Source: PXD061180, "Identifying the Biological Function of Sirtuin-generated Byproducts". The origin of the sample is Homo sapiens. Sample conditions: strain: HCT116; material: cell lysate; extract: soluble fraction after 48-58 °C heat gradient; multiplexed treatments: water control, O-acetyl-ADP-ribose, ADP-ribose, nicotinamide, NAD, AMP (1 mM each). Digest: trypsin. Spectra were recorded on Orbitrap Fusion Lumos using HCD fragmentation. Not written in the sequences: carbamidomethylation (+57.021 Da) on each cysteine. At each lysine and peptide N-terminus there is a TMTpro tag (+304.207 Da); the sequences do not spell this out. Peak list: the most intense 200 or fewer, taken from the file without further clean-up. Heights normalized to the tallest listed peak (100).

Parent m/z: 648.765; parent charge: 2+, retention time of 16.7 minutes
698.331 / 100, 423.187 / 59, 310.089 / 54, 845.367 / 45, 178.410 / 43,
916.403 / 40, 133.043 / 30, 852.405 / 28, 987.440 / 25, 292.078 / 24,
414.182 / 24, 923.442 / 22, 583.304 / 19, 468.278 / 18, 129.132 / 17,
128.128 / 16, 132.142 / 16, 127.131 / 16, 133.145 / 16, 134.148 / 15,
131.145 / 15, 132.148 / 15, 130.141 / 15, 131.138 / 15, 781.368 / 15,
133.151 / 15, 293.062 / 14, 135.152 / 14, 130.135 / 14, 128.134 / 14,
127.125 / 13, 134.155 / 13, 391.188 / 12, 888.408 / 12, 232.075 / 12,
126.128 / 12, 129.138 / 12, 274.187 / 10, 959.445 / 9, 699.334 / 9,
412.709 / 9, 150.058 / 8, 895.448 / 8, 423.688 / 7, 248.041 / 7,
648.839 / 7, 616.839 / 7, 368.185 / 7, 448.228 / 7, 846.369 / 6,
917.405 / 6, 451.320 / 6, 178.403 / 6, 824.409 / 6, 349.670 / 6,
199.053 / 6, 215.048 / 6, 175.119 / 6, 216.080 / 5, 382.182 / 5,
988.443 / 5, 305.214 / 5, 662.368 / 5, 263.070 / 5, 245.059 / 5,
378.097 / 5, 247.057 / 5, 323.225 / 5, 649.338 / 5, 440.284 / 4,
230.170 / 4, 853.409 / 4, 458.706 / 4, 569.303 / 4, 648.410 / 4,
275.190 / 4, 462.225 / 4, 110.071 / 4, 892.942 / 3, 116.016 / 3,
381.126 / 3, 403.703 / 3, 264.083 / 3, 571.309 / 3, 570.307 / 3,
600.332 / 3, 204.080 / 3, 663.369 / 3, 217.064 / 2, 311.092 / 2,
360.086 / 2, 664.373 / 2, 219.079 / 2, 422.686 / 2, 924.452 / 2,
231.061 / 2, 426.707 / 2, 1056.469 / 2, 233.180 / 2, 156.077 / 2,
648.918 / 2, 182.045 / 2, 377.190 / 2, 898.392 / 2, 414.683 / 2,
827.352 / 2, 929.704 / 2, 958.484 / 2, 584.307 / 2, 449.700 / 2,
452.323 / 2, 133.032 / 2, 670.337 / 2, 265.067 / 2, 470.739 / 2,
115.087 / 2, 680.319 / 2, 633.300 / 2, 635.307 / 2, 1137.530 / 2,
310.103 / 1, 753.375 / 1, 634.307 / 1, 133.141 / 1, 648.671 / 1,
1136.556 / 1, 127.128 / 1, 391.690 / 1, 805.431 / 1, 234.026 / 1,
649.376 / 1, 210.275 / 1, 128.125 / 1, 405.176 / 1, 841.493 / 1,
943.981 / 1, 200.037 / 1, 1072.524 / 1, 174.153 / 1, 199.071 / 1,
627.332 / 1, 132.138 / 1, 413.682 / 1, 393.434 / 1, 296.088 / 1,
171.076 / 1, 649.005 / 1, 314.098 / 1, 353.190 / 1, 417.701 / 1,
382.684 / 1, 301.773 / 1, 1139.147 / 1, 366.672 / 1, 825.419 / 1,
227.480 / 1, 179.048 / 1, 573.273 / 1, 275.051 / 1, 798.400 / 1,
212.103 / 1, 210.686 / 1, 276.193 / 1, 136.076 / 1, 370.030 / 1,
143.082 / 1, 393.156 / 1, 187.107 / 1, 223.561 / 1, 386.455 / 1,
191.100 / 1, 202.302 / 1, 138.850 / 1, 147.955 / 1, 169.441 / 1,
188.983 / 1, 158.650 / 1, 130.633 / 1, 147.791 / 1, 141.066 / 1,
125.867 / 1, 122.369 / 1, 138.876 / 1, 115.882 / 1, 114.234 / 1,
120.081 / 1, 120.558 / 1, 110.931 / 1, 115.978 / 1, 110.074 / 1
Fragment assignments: 126.128 [reporter]; 127.125 [reporter]; 127.128 [reporter]; 127.131 [reporter]; 128.125 [reporter]; 128.128 [reporter]; 128.134 [reporter]; 129.132 [reporter]; 129.138 [reporter]; 130.135 [reporter]; 130.141 [reporter]; 131.138 [reporter]; 131.145 [reporter]; 132.138 [reporter]; 132.142 [reporter]; 132.148 [reporter]; 133.043 [imm(C(cam))]; 133.141 [reporter]; 133.145 [reporter]; 133.151 [reporter]; 134.148 [reporter]; 134.155 [reporter]; 135.152 [reporter]; 136.076 [imm(Y)]; 150.058 [y1]; 292.078 [y2-H2O]; 305.214 [intact tag]; 310.089 [y2]; 311.092 [y2+i]; 378.097 [int DDM(ox)]; 381.126 [y3]; 440.284 [a1]; 468.278 [b1]; 583.304 [b2]; 584.307 [b2+i]; 670.337 [a3]; 680.319 [b3-H2O]; 698.331 [b3]; 699.334 [b3+i]; 781.368 [b4-CH4SO]; 827.352 [b4-H2O]; 845.367 [b4]; 846.369 [b4+i]; 852.405 [b5-CH4SO]; 853.409 [b5-CH4SO+i]; 888.408 [a5]; 898.392 [b5-H2O]; 916.403 [b5]; 917.405 [b5+i]; 923.442 [b6-CH4SO]; 924.452 [b6-CH4SO+i]; 959.445 [a6]; 987.440 [b6]; 988.443 [b6+i]
Candidate: YDDM(ox)AACM, probability 0.99
Modified residues: oxidation on M4
Theoretical neutral mass: 1295.5157 Da
Share of listed intensity explained: 62%
Backbone bonds with an ion: 7 of 7
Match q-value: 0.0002
From protein: 14-3-3 protein zeta/delta (YWHAZ, P63104)
Taxon: Homo sapiens
Cleavage: one end was not made by the enzyme
Order not shown by the fragments: none